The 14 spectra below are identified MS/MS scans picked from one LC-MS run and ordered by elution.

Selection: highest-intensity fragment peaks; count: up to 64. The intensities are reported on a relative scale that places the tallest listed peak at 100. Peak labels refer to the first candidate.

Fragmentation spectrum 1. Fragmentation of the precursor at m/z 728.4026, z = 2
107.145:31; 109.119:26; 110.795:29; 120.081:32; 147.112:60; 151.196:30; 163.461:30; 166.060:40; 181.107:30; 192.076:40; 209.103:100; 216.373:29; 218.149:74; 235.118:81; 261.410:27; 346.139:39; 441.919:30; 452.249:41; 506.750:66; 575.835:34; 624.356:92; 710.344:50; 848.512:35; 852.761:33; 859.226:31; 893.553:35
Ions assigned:
147.112  y1
181.107  a2
209.103  b2
218.149  y2
506.750  b9 2+
575.835  y10 2+
624.356  y11 2+
Likeliest peptide: AHPHEQIQAILAK
Est. probability: 90%

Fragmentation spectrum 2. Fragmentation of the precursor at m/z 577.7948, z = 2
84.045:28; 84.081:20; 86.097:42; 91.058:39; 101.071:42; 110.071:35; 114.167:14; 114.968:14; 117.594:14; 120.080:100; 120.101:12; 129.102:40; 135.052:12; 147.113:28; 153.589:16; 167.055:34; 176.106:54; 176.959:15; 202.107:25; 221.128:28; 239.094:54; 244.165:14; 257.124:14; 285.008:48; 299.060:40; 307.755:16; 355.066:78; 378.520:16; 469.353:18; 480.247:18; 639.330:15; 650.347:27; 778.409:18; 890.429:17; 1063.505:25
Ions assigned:
84.045  immonium Q-NH3
84.081  immonium K-NH3
86.097  immonium L/I
101.071  immonium Q
120.080  immonium F
129.102  y1-H2O
147.113  y1
221.128  a2
480.247  y4
650.347  y6
778.409  y7
Likeliest peptide: FTQQGLTTMK
Est. probability: 90%

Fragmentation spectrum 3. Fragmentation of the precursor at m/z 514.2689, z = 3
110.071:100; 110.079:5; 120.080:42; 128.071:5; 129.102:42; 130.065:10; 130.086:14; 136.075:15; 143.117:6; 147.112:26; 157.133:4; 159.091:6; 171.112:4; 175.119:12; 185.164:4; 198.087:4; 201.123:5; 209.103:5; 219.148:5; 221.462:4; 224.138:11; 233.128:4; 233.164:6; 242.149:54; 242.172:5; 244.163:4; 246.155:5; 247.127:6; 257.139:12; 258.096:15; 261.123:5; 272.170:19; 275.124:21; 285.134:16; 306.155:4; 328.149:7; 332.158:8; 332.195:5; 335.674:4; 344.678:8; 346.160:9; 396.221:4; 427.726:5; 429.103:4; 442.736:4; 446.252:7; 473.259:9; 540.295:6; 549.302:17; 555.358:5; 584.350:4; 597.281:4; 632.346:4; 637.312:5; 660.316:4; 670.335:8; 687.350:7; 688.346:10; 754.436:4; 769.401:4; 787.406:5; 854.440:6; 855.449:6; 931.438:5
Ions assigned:
110.071  immonium H
120.080  immonium F
129.102  y1-H2O
130.086  y1-NH3
136.075  immonium Y
147.112  y1
201.123  y2-NH3
209.103  int AH
233.128  int PY-CO
257.139  a2
261.123  int PY
285.134  b2
306.155  int PAH
332.158  int PYA
332.195  int FLA
427.726  y8 2+
540.295  b5
549.302  y5
687.350  b6
854.440  y8
855.449  b8
Likeliest peptide: HFLAAFPAHPYAAK
Est. probability: 90%

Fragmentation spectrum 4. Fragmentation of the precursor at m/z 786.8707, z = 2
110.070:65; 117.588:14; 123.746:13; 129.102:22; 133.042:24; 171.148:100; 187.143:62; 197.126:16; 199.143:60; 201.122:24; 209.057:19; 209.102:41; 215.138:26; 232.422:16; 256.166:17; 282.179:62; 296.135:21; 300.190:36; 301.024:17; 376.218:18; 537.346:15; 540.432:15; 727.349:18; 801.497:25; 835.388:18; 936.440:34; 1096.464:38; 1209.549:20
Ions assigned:
129.102  y1-H2O
133.042  immonium C(cam)
171.148  a2
199.143  b2
201.122  y2-NH3
282.179  b3-H2O
300.190  b3
376.218  y4
727.349  y7
835.388  y9-CH4SO
936.440  y10-CH4SO
1209.549  y12-CH4SO
Likeliest peptide: VVTLC[+57.0215]TGDM[+15.9949]GFSAAK
Est. probability: 90%

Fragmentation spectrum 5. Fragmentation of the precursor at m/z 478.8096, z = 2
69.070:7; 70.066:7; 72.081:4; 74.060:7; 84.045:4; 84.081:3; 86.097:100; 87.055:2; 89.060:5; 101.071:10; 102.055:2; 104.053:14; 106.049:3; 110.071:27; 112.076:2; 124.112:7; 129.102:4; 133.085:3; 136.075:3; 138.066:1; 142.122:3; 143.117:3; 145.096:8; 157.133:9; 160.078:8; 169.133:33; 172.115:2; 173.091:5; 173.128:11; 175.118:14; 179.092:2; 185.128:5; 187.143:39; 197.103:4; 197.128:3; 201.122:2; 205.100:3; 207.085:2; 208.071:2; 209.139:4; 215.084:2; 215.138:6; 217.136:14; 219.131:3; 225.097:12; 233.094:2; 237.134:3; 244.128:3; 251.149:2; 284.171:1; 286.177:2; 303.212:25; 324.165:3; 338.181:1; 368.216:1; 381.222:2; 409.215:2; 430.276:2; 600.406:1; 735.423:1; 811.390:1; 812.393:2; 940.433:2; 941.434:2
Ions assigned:
74.060  a1
84.081  immonium K-NH3
86.097  immonium L/I
87.055  immonium N
129.102  y1-H2O
145.096  a2
173.091  b2
244.128  b3
600.406  y5
Likeliest peptide: TAAIILNIK
Est. probability: 90%

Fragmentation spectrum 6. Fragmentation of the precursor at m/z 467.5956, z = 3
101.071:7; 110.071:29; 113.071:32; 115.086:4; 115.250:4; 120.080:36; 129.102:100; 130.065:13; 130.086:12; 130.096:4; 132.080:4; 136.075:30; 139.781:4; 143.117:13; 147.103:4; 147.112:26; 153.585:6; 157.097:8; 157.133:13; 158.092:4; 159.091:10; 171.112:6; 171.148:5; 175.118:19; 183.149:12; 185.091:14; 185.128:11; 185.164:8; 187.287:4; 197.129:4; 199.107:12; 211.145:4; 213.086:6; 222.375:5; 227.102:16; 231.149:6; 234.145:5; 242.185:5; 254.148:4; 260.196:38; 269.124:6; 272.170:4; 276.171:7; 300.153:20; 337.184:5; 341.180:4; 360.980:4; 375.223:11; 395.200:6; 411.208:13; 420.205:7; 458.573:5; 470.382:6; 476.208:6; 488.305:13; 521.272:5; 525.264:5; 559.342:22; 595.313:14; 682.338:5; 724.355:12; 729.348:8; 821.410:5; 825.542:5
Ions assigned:
120.080  immonium F
129.102  y1-H2O
130.086  y1-NH3
147.112  y1
242.185  y2-H2O
260.196  y2
276.171  b2
300.153  int ALD
375.223  y3
488.305  y4
559.342  y5
729.348  b7
Likeliest peptide: FKPSPDGLALDLK
Est. probability: 99%

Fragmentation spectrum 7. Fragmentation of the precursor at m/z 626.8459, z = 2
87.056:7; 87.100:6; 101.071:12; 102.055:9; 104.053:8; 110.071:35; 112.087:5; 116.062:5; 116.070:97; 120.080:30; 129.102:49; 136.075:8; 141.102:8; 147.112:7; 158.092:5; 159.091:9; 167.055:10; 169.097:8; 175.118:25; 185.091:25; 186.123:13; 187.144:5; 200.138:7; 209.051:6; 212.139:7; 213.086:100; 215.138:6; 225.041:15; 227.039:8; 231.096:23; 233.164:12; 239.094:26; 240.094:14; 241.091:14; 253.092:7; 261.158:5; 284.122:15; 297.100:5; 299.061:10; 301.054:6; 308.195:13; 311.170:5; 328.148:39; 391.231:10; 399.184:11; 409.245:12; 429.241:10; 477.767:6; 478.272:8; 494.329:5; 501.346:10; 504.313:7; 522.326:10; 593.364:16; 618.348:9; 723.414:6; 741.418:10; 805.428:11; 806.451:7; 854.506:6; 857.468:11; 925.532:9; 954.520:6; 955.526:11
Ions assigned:
116.070  y1
120.080  immonium F
213.086  y2-H2O
231.096  y2
284.122  int APD
308.195  int PPL
328.148  y3
399.184  y4
522.326  int PPLTI
593.364  int PPLTIA
723.414  b7-H2O
741.418  b7
854.506  b8
Likeliest peptide: FGKPPLTIAPDP
Est. probability: 90%

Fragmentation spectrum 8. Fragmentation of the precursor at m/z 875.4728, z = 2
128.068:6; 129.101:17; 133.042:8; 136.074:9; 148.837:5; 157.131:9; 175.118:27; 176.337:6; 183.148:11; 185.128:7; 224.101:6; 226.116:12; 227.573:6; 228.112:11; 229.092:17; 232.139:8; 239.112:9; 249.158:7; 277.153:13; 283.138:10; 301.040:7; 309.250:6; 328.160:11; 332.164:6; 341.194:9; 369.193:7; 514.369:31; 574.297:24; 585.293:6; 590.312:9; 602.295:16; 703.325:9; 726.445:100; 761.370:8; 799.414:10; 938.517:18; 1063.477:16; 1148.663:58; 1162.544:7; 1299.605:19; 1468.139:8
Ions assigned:
136.074  immonium Y
175.118  y1
239.112  int TH
249.158  a2
277.153  b2
514.369  y4
574.297  a5
602.295  b5
726.445  y6
938.517  y8
1148.663  y10
Likeliest peptide: YLSTHPLPDPDLLIR
Est. probability: 90%

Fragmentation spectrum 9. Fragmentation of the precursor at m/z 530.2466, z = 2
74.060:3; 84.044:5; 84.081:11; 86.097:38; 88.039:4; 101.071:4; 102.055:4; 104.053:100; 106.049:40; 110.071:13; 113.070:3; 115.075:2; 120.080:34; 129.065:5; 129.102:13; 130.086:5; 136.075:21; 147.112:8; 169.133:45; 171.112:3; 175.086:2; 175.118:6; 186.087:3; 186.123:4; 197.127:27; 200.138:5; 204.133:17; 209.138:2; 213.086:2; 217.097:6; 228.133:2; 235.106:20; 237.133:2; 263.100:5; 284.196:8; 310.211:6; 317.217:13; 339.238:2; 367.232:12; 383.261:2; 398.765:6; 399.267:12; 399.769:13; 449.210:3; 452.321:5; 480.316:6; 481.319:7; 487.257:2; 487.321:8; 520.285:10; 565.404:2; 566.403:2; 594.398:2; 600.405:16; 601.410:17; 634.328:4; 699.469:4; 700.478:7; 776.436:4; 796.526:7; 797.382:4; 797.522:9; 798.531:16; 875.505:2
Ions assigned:
74.060  immonium T
88.039  a1
120.080  immonium F
136.075  immonium Y
175.118  y1
235.106  a2
263.100  b2
520.285  y4
634.328  y5
797.382  y6
Likeliest peptide: DFYNPFTR
Est. probability: 98%

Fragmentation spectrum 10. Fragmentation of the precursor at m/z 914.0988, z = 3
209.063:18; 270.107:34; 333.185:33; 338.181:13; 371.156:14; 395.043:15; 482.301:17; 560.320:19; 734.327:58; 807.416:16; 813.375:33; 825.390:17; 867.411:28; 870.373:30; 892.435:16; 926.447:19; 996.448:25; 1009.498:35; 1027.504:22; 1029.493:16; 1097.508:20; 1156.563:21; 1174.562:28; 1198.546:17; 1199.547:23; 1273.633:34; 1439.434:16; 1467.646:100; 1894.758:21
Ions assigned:
270.107  int PGD
333.185  y3
371.156  int PGDT
560.320  y5
734.327  y13 2+
813.375  b8
867.411  y7
926.447  b9
996.448  y8
1009.498  b10-H2O
1027.504  b10
1097.508  y9
1156.563  b11-H2O
1174.562  b11
1198.546  y10
1199.547  y10 M+1
1273.633  b12
1467.646  y13
Likeliest peptide: TTVSTAHDITFVPGDTTEC[+57.0215]FNLGTR
Est. probability: 90%

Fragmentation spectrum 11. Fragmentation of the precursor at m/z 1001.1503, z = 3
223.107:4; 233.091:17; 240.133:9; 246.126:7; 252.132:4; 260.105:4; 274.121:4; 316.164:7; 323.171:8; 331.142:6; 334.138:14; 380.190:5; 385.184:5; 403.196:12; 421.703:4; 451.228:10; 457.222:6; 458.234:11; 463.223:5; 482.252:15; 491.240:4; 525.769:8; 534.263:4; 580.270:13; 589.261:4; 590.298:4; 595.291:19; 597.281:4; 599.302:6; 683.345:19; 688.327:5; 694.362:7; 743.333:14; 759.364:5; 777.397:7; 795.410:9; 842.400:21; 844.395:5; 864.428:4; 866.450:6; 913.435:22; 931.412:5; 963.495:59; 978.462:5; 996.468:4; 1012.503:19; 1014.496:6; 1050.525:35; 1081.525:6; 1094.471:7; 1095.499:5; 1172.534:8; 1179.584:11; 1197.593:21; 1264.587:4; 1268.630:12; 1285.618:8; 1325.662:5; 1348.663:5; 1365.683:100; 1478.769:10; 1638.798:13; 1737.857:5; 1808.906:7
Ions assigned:
223.107  a2
233.091  b2-H2O
246.126  int C[+57.0215]L-CO
252.132  int PGP
260.105  int VC[+57.0215]
274.121  int C[+57.0215]L
316.164  int PAF
323.171  int PGPA
331.142  int AVC[+57.0215]
334.138  b3-H2O
380.190  int PGPAG
403.196  int PAFS
451.228  int PGPAGA
458.234  y4
482.252  y9 2+
525.769  y10 2+
589.261  int PAGAEY
590.298  y11-H2O 2+
595.291  y5
599.302  y11 2+
683.345  y13 2+
694.362  y6
777.397  y7-H2O
795.410  y7
866.450  y8
931.412  b10
963.495  y9
1050.525  y10
1094.471  b11
1179.584  y11-H2O
1197.593  y11
1264.587  b13
1268.630  y12
1325.662  y26 2+
1348.663  y13-NH3
1365.683  y13
1478.769  y14
1638.798  y15
1737.857  y16
1808.906  y17
Likeliest peptide: YSTPGPAGAEYVAVC[+57.0215]LPAFSPATVHRDPA
Est. probability: 99%

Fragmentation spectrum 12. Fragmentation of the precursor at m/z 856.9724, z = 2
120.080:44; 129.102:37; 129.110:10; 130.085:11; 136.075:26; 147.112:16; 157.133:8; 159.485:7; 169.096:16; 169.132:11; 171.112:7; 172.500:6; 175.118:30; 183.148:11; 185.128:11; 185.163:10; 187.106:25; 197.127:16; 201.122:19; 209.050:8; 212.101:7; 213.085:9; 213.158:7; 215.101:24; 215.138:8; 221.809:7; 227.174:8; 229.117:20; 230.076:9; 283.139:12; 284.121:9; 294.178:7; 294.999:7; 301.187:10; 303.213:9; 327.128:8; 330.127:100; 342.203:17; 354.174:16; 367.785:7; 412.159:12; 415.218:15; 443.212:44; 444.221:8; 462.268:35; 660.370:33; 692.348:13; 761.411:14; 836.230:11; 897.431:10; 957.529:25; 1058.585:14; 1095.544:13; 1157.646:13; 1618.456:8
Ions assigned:
120.080  immonium F
129.102  y1-H2O
130.085  y1-NH3
147.112  y1
169.096  int PA
169.132  int PV-CO
185.163  int IV-CO
187.106  a2
197.127  int PV
201.122  int VT
213.158  int IV
215.101  b2
227.174  int LI
229.117  int DL
294.178  y2
330.127  b3
415.218  a4
443.212  b4
462.268  y4
660.370  y6
761.411  y7
957.529  y9
1058.585  y10
1157.646  y11
Likeliest peptide: DVDLIVTPVTPTPAFK
Est. probability: 99%

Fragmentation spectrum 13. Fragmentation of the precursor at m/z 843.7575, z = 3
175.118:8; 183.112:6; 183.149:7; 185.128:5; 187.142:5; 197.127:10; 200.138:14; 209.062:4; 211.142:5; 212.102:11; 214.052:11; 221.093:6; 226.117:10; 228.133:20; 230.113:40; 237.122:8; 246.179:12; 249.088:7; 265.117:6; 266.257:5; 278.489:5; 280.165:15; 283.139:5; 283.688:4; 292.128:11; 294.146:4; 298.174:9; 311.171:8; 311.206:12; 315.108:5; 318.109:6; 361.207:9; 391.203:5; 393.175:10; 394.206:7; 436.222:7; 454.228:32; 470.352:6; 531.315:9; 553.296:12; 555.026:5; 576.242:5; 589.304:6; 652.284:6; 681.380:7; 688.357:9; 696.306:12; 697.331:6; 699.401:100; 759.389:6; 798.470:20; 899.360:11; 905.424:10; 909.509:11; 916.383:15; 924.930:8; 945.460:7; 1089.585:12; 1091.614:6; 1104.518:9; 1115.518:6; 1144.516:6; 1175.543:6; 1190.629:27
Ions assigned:
221.093  a2
226.117  int PAG
246.179  y2
249.088  b2
280.165  int PVT-H2O
298.174  int PVT
311.171  int NPV
318.109  b3-H2O
361.207  y3
393.175  int TYQ
454.228  int PAGID
531.315  y5
553.296  int PAGIDV
681.380  y7-H2O
696.306  b6
699.401  y7
798.470  y8
899.360  b8-NH3
909.509  y9-NH3
916.383  b8
1089.585  y10
1190.629  y11
Likeliest peptide: TM[+15.9949]SFNVGYINPVTYQVPAGIDVK
Est. probability: 90%

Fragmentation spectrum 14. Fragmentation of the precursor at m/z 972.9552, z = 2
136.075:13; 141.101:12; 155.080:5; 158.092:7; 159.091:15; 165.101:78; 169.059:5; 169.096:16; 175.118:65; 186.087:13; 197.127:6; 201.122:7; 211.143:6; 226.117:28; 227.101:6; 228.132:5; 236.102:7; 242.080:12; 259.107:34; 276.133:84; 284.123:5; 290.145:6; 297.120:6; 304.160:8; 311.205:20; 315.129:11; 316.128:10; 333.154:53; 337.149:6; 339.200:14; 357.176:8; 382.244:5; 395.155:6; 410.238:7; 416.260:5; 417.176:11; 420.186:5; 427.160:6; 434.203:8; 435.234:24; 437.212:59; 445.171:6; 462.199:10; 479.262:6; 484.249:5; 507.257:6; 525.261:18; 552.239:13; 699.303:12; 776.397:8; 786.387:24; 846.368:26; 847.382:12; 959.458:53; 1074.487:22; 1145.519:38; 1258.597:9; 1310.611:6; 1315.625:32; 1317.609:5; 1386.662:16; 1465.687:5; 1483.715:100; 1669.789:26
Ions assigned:
141.101  int PA-CO
158.092  y1-NH3
169.096  int PA
175.118  y1
186.087  int QG
226.117  int PAG
227.101  int EP
259.107  b2-NH3
276.133  b2
284.123  int GEP
290.145  y2
297.120  int QGE-H2O
315.129  int QGE
316.128  b3-NH3
333.154  b3
339.200  int PAGL
357.176  int GLAD
410.238  int PAGLA
420.186  y3-NH3
434.203  a4
437.212  y3
445.171  b4-NH3
462.199  b4
525.261  int PAGLAD
552.239  y4
699.303  y5
846.368  y6
959.458  y7
1074.487  y8
1145.519  y9
1258.597  y10
1315.625  y11
1386.662  y12
1483.715  y13
1669.789  y15
Likeliest peptide: FQGEPAGLADIFFDFDR
Est. probability: 99%

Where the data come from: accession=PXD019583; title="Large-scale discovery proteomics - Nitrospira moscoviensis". Biological source: Nitrospira moscoviensis. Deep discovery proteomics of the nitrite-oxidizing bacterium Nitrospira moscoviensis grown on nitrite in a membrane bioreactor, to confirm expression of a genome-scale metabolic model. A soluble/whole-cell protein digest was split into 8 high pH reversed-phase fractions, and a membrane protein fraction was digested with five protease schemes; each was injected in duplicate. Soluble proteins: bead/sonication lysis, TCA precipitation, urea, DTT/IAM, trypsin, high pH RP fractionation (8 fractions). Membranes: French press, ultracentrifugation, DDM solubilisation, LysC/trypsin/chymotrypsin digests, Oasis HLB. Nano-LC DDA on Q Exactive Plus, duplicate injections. Proteins were cut into peptides with trypsin.